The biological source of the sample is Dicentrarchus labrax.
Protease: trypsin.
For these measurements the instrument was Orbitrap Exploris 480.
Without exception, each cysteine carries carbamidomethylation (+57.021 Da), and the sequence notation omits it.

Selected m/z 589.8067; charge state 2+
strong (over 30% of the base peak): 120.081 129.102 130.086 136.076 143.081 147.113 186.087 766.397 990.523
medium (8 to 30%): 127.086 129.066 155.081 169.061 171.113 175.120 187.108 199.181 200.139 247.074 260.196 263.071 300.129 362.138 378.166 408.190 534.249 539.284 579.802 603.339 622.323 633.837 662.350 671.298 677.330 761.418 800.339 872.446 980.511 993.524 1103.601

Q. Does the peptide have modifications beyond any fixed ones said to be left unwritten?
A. No, none.

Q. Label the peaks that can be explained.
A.
mz,ion
147.113,y1 +K
260.196,y2 +L
603.339,y5 +DVE
766.397,y6 +Y
993.524,y8 +NI
186.087,b2 +GQ
300.129,b3 +N
129.102,y1-H2O
130.086,y1-NH3
169.061,b2-NH3
378.166,internal YDV
136.076,Y immonium

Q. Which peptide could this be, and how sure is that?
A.
1) GQNIYDVELK 0.99
Likely interfering peptide: AAM[+15.9949]DVYLTQVKDSANK/3 at m/z 590.63, with b2 143.081, y5 534.249, y6 662.350, y7 761.418, y9 990.523, y10 1103.601